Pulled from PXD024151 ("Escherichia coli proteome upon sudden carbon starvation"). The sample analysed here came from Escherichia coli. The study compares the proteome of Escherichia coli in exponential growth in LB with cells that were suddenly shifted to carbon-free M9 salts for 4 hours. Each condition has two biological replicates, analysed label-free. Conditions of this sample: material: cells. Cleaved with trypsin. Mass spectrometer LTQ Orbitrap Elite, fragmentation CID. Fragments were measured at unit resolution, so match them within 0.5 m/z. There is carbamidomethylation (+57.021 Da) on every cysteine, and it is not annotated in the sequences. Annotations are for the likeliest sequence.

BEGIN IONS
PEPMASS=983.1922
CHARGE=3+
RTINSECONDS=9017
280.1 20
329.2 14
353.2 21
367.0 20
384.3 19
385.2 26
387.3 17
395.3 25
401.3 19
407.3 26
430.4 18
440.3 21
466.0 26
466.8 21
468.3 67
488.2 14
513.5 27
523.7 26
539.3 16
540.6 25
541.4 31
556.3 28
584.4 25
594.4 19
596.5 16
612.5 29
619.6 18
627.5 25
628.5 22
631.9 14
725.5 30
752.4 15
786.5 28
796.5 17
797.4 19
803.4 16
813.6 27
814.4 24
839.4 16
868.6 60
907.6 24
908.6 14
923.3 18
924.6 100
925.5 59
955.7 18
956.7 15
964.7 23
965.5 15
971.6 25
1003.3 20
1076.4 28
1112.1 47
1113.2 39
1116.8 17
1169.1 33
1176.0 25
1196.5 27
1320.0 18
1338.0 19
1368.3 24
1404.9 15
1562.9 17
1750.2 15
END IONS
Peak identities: {"y7": 907.6, "y19²⁺": 1112.1, "y20²⁺": 1169.1, "y21³⁺": 803.4, "y24²⁺": 1368.3, "b5": 541.4, "b6": 612.5, "b7": 725.5, "b8": 796.5, "b9": 924.6, "b18²⁺": 971.6, "y3-H2O": 387.3, "b4-H2O": 395.3, "b6-H2O": 594.4, "b15-H2O": 1562.9, "y7 isotope": 908.6, "b9 isotope": 925.5}
ID: VLAEQALAQPTTDELM[+15.9949]TLVNKFIEEK
Est. probability: 0.90
Modifications: oxidation on M16; Error: +9.8 ppm; Bond coverage: 8 of 25; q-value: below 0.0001; Taxon: Escherichia coli; Order not shown by the fragments: V1-L2, A3-Q5, P10-L18, N20-K26